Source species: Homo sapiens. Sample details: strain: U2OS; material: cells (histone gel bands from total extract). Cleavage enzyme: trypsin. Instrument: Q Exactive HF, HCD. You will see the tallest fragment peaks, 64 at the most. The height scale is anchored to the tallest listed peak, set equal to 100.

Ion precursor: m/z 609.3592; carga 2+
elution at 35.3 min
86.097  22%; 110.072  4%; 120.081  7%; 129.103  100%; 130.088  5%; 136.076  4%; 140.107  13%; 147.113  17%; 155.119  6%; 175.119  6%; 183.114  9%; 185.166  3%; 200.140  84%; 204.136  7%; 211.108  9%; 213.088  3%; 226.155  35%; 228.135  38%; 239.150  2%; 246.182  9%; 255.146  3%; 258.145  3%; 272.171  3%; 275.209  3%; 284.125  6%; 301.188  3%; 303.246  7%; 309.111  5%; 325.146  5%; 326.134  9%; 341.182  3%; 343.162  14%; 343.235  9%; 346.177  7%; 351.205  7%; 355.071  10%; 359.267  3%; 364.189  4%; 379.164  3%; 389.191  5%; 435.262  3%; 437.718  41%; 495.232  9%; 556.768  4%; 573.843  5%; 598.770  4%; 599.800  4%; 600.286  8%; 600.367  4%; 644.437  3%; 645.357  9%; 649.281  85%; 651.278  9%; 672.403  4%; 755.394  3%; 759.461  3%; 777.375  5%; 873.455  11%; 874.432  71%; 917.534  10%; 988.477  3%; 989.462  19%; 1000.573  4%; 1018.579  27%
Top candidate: AKTGTDK(+56.03)TLVK
Confidence in the match: fairly confident, 90%
PTMs: propionylation on K7
Elemental formula: C53H96N14O18
Calculated monoisotopic mass: 1216.7027 Da
Mass error: +0.9 ppm
Matched intensity: 36%
Protein: Coactosin-like protein (COTL1, Q14019)
Protein's organism: Homo sapiens
Neutral mass: 1216.704 Da
Peak identities: imm. L/I = 86.097 | y1-H2O+ = 129.103 | y1-NH3+ = 130.088 | y1+ = 147.113 | b2-NH3+ = 183.114 | b2+ = 200.140 | y2+ = 246.182 | b3+ = 301.188 | b4-NH3+ = 341.182 | y3+ = 359.267 | y10++ = 573.843 | y5+ = 644.437 | y6+ = 759.461 | y8+ = 917.534 | y9-H2O+ = 1000.573 | y9+ = 1018.579